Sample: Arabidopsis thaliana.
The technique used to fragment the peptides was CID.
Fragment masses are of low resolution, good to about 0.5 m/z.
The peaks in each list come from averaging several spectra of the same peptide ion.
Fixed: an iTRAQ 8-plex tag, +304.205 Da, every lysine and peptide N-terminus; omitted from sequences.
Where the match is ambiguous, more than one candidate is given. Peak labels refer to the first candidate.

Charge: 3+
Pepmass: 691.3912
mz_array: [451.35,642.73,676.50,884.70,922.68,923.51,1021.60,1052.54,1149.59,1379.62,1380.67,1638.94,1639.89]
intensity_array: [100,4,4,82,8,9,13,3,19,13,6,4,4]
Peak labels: 451.35 (y1) | 1149.59 (b7) | 1379.62 (b9) | 923.51 (y5) | 1380.67 (b9 M+1) | 676.50 (y3-NH3) | 1052.54 (y6)
Matches:
#1 MLIQMVETELEK | 90%
Molecular formula: C77[13C]14H158N20[15N]2O27S2
Explained intensity: 57%
Bonds covered: 4 of 11